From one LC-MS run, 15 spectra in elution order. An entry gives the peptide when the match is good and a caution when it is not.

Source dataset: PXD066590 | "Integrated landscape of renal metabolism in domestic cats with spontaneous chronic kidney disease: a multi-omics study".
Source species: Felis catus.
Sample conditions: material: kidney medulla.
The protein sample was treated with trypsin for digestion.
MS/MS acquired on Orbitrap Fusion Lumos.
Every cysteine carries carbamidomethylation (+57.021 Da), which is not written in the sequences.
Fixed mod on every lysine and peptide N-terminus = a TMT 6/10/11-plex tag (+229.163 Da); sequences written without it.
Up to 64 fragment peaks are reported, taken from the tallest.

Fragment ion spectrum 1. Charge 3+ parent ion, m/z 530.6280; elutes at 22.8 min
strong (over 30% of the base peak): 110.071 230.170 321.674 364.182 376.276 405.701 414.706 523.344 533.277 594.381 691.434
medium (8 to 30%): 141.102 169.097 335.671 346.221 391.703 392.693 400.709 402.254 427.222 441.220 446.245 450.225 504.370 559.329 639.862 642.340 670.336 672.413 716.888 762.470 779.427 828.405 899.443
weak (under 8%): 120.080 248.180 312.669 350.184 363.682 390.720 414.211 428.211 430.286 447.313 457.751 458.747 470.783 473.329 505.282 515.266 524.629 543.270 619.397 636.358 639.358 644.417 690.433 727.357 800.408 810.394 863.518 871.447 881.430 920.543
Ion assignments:
y1 +K: 376.28
y2 +F: 523.34
y3 +A: 594.38
y4 +P: 691.43
y4++: 346.22
y5 +A: 762.47
y6 +T: 863.52
y7 +G: 920.54
b2 +SE: 446.25
b3 +S: 533.28
b4 +H: 670.34
b4++: 335.67
b5 +G: 727.36
b5++: 364.18
b6 +T: 828.41
b6++: 414.71
b7 +A: 899.44
b7++: 450.23
b3-H2O: 515.27
b6-H2O: 810.39
b6-H2O++: 405.70
b7-H2O: 881.43
b7-H2O++: 441.22
a3: 505.28
a4: 642.34
a6: 800.41
a7: 871.45
precursor-H2O+++: 524.63
internal AP-CO: 141.10
internal AP: 169.10
imm H: 110.07
imm F: 120.08
intact tag: 230.17
Candidate: SESHGTAPAFK (almost certain)
Modifications: only the fixed ones
Chemical formula: C65[13C]8H114N16[15N]2O21
Precursor mass error: +0.4 ppm
Intensity explained: 72%
Backbone bonds with an ion: 9 of 10
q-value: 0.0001
Protein match: Myosin light chain kinase, smooth muscle (MYLK, A0ABI7XV90)

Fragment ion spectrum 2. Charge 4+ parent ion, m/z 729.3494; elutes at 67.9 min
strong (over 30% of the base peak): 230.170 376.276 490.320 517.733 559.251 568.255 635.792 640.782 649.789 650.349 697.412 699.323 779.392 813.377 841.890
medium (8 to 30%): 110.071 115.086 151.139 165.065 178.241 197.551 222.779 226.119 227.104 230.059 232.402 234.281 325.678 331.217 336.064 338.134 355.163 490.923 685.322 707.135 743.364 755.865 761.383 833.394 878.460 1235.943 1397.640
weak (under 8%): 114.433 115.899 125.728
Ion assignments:
y1 +K: 376.28
y2 +N: 490.32
y3 +C: 650.35
y3++: 325.68
y4 +E: 779.39
y5 +V: 878.46
b7++: 517.73
b8++ +T: 568.26
b9++ +Y: 649.79
b10 +V: 1397.64
b10++: 699.32
b11++ +L: 755.87
b12++ +D: 813.38
b13++ +G: 841.89
y4-H2O: 761.38
b8-H2O++: 559.25
b9-H2O++: 640.78
internal PQ: 226.12
internal PQE: 355.16
imm H: 110.07
intact tag: 230.17
Candidate: ATYGCHDTYVLDGPQEVECNK (almost certain)
Modifications: only the fixed ones
Chemical formula: C119[13C]8H194N30[15N]2O42S2
Precursor mass error: +0.2 ppm
Intensity explained: 75%
Backbone bonds with an ion: 12 of 20
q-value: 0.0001
Protein match: Beta-2-glycoprotein 1 (APOH, A0ABI7X0V5)

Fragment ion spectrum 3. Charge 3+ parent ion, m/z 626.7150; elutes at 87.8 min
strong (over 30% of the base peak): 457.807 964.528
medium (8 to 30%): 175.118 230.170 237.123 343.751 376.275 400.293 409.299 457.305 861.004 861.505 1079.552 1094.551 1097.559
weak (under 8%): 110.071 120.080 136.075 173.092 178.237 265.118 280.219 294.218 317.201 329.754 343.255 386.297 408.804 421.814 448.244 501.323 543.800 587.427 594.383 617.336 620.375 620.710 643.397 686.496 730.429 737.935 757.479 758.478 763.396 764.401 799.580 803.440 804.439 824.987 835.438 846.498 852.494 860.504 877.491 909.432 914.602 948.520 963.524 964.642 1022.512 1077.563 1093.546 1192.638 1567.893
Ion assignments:
y1 +K: 376.28
y6: 964.53
y7 +D: 1079.55
y8 +L: 1192.64
b1 +K: 587.43
b1++: 294.22
b2 +V: 686.50
b2++: 343.75
b3 +L: 799.58
b3++: 400.29
b4 +D: 914.60
b4++: 457.81
precursor-H2O+++: 620.71
intact tag: 230.17
Candidate: KVLDDLTMQK (highly likely)
Modifications: only the fixed ones
Chemical formula: C75[13C]12H151N16[15N]3O23S
Precursor mass error: -1.7 ppm
Intensity explained: 48%
Backbone bonds with an ion: 5 of 9
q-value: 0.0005
Protein match: IF rod domain-containing protein (KRT9, A0ABI7Z3N5)

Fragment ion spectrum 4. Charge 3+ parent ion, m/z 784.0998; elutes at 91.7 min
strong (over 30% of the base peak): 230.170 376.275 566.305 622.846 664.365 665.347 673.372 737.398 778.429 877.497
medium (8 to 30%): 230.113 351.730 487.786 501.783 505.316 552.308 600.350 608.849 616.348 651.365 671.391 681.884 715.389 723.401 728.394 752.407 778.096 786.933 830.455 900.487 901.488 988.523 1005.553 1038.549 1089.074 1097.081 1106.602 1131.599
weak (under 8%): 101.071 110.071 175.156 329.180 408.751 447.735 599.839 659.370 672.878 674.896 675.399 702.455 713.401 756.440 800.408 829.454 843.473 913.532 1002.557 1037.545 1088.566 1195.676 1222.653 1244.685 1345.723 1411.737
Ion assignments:
y1 +K: 376.28
y2 +E: 505.32
y3 +C: 665.35
y4 +L: 778.43
y5 +V: 877.50
y6 +Q: 1005.55
y7 +T: 1106.60
b2 +KD: 702.46
b2++: 351.73
b3++ +N: 408.75
b5 +GE: 1002.56
b5++: 501.78
b6 +E: 1131.60
b6++: 566.31
b7 +L: 1244.69
b7++: 622.85
b8 +T: 1345.72
b8++: 673.37
b9++ +Q: 737.40
b10++ +V: 786.93
b11++ +L: 843.47
y6-NH3: 988.52
b8-H2O++: 664.37
b9-H2O++: 728.39
precursor-H2O+++: 778.10
internal TQ: 230.11
internal TQV: 329.18
imm Q: 101.07
intact tag: 230.17
Candidate: KDNGEELTQVLCEK (almost certain)
Modifications: only the fixed ones
Chemical formula: C92[13C]12H175N22[15N]3O33S
Precursor mass error: -1.8 ppm
Intensity explained: 70%
Backbone bonds with an ion: 11 of 13
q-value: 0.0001
Protein match: CD34 molecule (CD34, A0ABI7W8G8)
Another precursor seems to contribute: AAVEALQSQALHATSQQPLR [z=3] - b4 600.35, b5 671.39, y7 829.45, y8 900.49, y9 1037.55

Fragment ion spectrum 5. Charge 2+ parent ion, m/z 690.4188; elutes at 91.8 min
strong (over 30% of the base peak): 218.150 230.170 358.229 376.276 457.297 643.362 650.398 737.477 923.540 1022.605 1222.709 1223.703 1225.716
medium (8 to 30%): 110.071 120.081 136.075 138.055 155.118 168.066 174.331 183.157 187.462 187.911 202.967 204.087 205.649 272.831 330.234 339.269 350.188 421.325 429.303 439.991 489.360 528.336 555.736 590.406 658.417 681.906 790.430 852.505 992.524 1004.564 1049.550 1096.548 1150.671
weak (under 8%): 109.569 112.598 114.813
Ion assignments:
y1 +K: 376.28
y2 +L: 489.36
y3 +T: 590.41
y4 +F: 737.48
y5 +D: 852.51
y6 +A: 923.54
y7 +V: 1022.61
b1 +Q: 358.23
b2 +V: 457.30
b3 +A: 528.34
b4 +D: 643.36
b5 +F: 790.43
b7 +TL: 1004.56
a1: 330.23
a2: 429.30
precursor-NH3++: 681.91
imm F: 120.08
intact tag: 230.17
Candidate: QVADFTLK (almost certain)
Modifications: only the fixed ones
Chemical formula: C58[13C]8H108N12[15N]2O17
Precursor mass error: +0.3 ppm
Intensity explained: 54%
Backbone bonds with an ion: 7 of 7
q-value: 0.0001
Protein match: Nicotinate-nucleotide pyrophosphorylase [carboxylating] (QPRT, A0ABI8AAB2)

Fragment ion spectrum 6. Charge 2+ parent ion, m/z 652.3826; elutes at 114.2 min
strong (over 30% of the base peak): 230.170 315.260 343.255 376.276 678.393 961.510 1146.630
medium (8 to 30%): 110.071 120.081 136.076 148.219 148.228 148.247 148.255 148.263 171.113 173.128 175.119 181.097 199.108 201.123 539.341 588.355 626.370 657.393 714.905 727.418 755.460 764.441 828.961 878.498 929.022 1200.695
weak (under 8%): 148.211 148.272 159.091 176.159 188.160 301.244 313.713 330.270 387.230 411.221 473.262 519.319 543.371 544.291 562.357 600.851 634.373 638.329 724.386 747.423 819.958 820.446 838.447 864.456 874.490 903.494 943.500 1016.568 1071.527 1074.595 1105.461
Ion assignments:
y1 +R: 175.12
y6: 678.39
y8 +AD: 864.46
y9 +P: 961.51
b1 +I: 343.26
b4 +PAD: 626.37
b5 +T: 727.42
b6 +F: 874.49
b8 +AA: 1016.57
y9-H2O: 943.50
a1: 315.26
imm F: 120.08
intact tag: 230.17
Candidate: IPADTFAALR (almost certain)
Modifications: only the fixed ones
Chemical formula: C57[13C]4H99N14[15N]O16
Precursor mass error: +0.6 ppm
Intensity explained: 43%
Backbone bonds with an ion: 7 of 9
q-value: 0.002
Protein match: IQ motif containing GTPase activating protein 1 (IQGAP1, A0ABI7Y4J9)

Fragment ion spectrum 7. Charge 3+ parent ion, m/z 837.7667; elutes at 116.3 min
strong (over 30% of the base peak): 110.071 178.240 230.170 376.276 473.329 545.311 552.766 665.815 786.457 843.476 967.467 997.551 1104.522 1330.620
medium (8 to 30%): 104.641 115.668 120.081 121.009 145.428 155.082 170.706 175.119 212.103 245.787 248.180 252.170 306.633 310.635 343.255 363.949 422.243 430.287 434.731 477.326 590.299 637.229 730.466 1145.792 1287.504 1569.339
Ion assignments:
y1 +R: 175.12
y7: 967.47
y8 +H: 1104.52
y8++: 552.77
y10 +PE: 1330.62
y10++: 665.82
b3 +DIS: 545.31
b5 +LQ: 786.46
b6 +G: 843.48
b8 +PG: 997.55
a2: 430.29
internal GP: 155.08
internal GPG: 212.10
imm H: 110.07
intact tag: 230.17
Candidate: DISLQGPGLAPEHCYIENLR (highly likely)
Modifications: only the fixed ones
Chemical formula: C107[13C]4H176N29[15N]O34S
Precursor mass error: -0.3 ppm
Intensity explained: 55%
Backbone bonds with an ion: 8 of 19
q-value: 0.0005
Protein match: PH domain-containing protein (PHLDB1, A0ABI8A001)

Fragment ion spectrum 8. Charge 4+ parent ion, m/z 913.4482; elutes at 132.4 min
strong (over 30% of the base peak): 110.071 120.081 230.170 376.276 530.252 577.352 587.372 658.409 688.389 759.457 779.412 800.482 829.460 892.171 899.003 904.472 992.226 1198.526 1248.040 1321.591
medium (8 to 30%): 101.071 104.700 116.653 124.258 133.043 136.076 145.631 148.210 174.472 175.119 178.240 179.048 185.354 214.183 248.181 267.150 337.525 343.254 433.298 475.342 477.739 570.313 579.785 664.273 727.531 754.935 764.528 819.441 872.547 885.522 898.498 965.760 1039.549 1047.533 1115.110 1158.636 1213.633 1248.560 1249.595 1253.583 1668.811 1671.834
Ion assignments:
y1 +K: 376.28
y3 +PN: 587.37
y4 +A: 658.41
y5 +T: 759.46
y6 +I: 872.55
b7++: 530.25
b8++ +V: 579.79
b18++: 1198.53
b20++ +VF: 1321.59
y13-H2O++: 819.44
imm H: 110.07
imm F: 120.08
imm C(cam): 133.04
imm Y: 136.08
intact tag: 230.17
Candidate: SPHETYDVYCYVDHLDGDVFHITAPNK (highly likely)
Modifications: only the fixed ones
Chemical formula: C159[13C]8H242N38[15N]2O50S
Precursor mass error: +2.3 ppm
Intensity explained: 41%
Backbone bonds with an ion: 9 of 26
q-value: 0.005
Protein match: Versican core protein (VCAN, A0ABI7Z9G7)

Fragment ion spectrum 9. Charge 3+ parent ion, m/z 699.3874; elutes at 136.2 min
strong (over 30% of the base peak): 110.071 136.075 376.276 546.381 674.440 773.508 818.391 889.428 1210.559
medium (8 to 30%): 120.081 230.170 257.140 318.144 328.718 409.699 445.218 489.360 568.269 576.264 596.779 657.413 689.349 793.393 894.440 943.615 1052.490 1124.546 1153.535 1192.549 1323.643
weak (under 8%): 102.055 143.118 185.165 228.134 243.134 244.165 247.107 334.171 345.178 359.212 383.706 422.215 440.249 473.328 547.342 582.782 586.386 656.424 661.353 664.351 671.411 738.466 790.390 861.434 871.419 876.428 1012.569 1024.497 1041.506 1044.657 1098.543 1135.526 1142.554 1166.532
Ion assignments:
y1 +K: 376.28
y2 +L: 489.36
y3 +G: 546.38
y4 +Q: 674.44
y5 +V: 773.51
y7 +GI: 943.62
y8 +T: 1044.66
b1 +E: 359.21
b3 +GC: 576.26
b4 +L: 689.35
b5 +E: 818.39
b6 +A: 889.43
b7 +Y: 1052.49
b8 +T: 1153.54
b9 +G: 1210.56
b10 +I: 1323.64
y4-H2O: 656.42
y4-NH3: 657.41
b6-H2O: 871.42
b8-H2O: 1135.53
b9-H2O: 1192.55
a4: 661.35
a6: 861.43
a7: 1024.50
internal VQ: 228.13
internal LE: 243.13
imm E: 102.06
imm Y: 136.08
intact tag: 230.17
Candidate: EGCLEAYTGIVQGLK (almost certain)
Modifications: only the fixed ones
Chemical formula: C87[13C]8H156N20[15N]2O28S
Precursor mass error: +0.7 ppm
Intensity explained: 71%
Backbone bonds with an ion: 13 of 14
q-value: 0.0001
Protein match: Importin N-terminal domain-containing protein (KPNB1, A0ABI7XTL7)

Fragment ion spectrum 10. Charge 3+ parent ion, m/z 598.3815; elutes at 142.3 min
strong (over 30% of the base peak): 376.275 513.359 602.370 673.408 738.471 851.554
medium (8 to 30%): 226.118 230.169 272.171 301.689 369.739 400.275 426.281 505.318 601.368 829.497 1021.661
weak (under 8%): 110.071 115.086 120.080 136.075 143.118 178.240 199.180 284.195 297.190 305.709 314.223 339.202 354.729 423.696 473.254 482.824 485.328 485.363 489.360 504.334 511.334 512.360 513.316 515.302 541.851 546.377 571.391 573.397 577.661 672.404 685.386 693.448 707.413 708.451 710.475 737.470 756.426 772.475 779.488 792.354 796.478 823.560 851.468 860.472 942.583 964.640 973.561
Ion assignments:
y1 +K: 376.28
y2 +E: 505.32
y3 +P: 602.37
y3++: 301.69
y4 +A: 673.41
y5 +V: 772.48
y6 +G: 829.50
y7 +L: 942.58
b2 +GL: 400.28
b3 +L: 513.36
b5 +PQ: 738.47
b6 +L: 851.55
b7 +L: 964.64
b8 +G: 1021.66
a3: 485.36
a5: 710.48
a6: 823.56
internal PQ: 226.12
internal LLG: 284.20
internal LPQ: 339.20
intact tag: 230.17
Candidate: GLLPQLLGVAPEK (about even); GLIPQLIGVAPEK (about even)

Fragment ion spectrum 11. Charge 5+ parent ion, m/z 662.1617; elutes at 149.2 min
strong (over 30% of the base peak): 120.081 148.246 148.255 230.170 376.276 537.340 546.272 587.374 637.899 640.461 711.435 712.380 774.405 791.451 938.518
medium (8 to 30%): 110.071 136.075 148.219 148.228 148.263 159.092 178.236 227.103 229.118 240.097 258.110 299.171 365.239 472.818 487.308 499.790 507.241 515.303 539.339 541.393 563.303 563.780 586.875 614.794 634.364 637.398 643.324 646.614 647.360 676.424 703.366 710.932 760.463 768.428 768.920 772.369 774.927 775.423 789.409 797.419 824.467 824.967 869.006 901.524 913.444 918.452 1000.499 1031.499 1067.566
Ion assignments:
y1 +K: 376.28
y4 +PGG: 587.37
y5++ +K: 472.82
y6++ +E: 537.34
y7++ +V: 586.88
y8++ +T: 637.40
y9++ +F: 710.93
y10++ +V: 760.46
b4: 546.27
b5 +P: 643.32
b6 +E: 772.37
internal GIQ: 299.17
imm F: 120.08
imm W: 159.09
intact tag: 230.17
y8++ isotope: 637.90
y9++ isotope: 711.44
Candidate: GGSDPETTGIQIWSEVFTVEKPGGK (almost certain)
Modifications: only the fixed ones
Chemical formula: C140[13C]12H239N32[15N]3O46
Precursor mass error: -0.9 ppm
Intensity explained: 39%
Backbone bonds with an ion: 11 of 24
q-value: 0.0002
Protein match: GB1/RHD3-type G domain-containing protein (ATL3, A0ABI8AGF4)

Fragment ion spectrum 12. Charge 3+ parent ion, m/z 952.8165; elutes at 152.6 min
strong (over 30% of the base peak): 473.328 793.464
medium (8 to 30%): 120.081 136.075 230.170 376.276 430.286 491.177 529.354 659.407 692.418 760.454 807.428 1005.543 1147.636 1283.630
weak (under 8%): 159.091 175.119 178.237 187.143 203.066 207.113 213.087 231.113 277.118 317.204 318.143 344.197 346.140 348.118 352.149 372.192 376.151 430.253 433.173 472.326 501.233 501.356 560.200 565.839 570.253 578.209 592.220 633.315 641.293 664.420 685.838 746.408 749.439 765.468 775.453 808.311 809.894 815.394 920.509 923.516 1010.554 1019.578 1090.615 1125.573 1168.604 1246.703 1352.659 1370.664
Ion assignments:
y1 +K: 376.28
y2 +P: 473.33
y3 +W: 659.41
y4 +T: 760.45
y5 +Y: 923.52
y6 +S: 1010.55
y7 +D: 1125.57
b1 +S: 317.20
b2 +L: 430.29
b3 +V: 529.35
b4 +Y: 692.42
b5 +T: 793.46
b7 +PD: 1005.54
b8 +Y: 1168.60
b9 +D: 1283.63
b10 +S: 1370.66
b5-H2O: 775.45
b10-H2O: 1352.66
a3: 501.36
a4: 664.42
a5: 765.47
internal DS: 203.07
internal PD: 213.09
internal SYT: 352.15
internal PDY: 376.15
internal PDYD: 491.18
internal PDYDS: 578.21
imm F: 120.08
imm Y: 136.08
imm W: 159.09
intact tag: 230.17
Candidate: SLVYTPDYDSFTLDSYTWPK (almost certain)
Modifications: only the fixed ones
Chemical formula: C129[13C]8H196N24[15N]2O40
Precursor mass error: -1.2 ppm
Intensity explained: 73%
Backbone bonds with an ion: 16 of 19
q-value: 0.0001
Protein match: Malic enzyme (ME3, A0ABI7YKI8)

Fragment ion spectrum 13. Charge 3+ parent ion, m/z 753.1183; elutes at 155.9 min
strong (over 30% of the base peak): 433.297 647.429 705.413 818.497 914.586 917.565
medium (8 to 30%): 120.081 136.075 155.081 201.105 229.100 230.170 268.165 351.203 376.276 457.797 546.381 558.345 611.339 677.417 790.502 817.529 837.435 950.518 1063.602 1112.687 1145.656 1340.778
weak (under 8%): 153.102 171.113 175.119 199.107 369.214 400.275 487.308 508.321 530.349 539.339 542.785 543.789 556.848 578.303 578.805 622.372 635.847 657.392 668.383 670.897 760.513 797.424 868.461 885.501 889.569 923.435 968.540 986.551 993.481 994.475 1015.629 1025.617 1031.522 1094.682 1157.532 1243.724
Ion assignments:
y1 +K: 376.28
y2 +G: 433.30
y3 +L: 546.38
y4 +T: 647.43
y5 +L: 760.51
y6 +G: 817.53
y7 +P: 914.59
y7++: 457.80
y8 +T: 1015.63
y8++: 508.32
y9 +P: 1112.69
y9++: 556.85
y10 +M: 1243.72
y10++: 622.37
y11 +P: 1340.78
y11++: 670.90
b2 +GI: 400.28
b3 +S: 487.31
b4 +A: 558.35
b5 +F: 705.41
b6 +L: 818.50
b7 +V: 917.57
b9 +PM: 1145.66
y9-H2O: 1094.68
a4: 530.35
a5: 677.42
a6: 790.50
a7: 889.57
internal PG: 155.08
internal GL: 171.11
internal PT: 199.11
internal PM-CO: 201.11
internal PM: 229.10
internal PGL: 268.17
internal TPGL: 369.21
imm F: 120.08
intact tag: 230.17
Candidate: GISAFLVPMPTPGLTLGK (almost certain)
Modifications: only the fixed ones
Chemical formula: C100[13C]8H179N21[15N]2O26S
Precursor mass error: +0.4 ppm
Intensity explained: 79%
Backbone bonds with an ion: 16 of 17
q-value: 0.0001
Protein match: short-chain acyl-CoA dehydrogenase (ACADS, A0ABI7YVI9)

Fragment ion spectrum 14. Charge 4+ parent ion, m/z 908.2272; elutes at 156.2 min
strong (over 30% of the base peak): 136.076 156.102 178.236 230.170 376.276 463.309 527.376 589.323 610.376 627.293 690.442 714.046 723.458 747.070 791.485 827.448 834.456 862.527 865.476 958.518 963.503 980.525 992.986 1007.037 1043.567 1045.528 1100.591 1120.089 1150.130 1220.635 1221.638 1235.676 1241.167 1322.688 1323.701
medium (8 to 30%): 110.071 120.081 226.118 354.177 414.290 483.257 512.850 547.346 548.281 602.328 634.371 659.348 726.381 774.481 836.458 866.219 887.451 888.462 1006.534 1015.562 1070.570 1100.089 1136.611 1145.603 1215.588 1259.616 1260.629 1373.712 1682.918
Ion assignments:
y7: 887.45
y9 +GT: 1045.53
y11 +DV: 1259.62
b2 +LA: 414.29
b3 +L: 527.38
b4 +Y: 690.44
b5 +T: 791.49
b6 +A: 862.53
b9 +CGG: 1136.61
b10 +V: 1235.68
b11 +S: 1322.69
y20-H2O++: 1145.60
imm Y: 136.08
intact tag: 230.17
y7 isotope: 888.46
y11 isotope: 1260.63
b11 isotope: 1323.70
Candidate: LALYTACGGVSPQQCLPVLLDVGTNNEELLR (highly likely)
Modifications: only the fixed ones
Chemical formula: C155[13C]4H262N41[15N]O50S2
Precursor mass error: +0.0 ppm
Intensity explained: 25%
Backbone bonds with an ion: 11 of 30
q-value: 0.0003
Protein match: Malic enzyme (ME3, A0ABI7YKI8)

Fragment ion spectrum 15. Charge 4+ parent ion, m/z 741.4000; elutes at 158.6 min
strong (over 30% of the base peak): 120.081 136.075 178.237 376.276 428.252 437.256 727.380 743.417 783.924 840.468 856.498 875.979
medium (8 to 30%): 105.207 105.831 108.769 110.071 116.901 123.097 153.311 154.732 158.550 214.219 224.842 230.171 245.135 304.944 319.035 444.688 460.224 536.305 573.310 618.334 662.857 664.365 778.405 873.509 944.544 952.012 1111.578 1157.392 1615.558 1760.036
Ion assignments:
y1 +K: 376.28
y2 +C: 536.31
y3 +Q: 664.37
y4 +N: 778.41
b2 +DD: 460.22
b3 +I: 573.31
b10++: 662.86
b11++ +E: 727.38
b12++ +L: 783.92
b13++ +I: 840.47
b14++ +A: 875.98
b9-H2O++: 618.33
imm H: 110.07
imm F: 120.08
intact tag: 230.17
Candidate: DDIPVFLSHAELIASTFVNQCK (almost certain)
Modifications: only the fixed ones
Chemical formula: C128[13C]8H214N30[15N]2O39S
Precursor mass error: +1.1 ppm
Intensity explained: 47%
Backbone bonds with an ion: 11 of 21
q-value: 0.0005
Protein match: Ataxin-10 (ATXN10, A0ABI7Y334)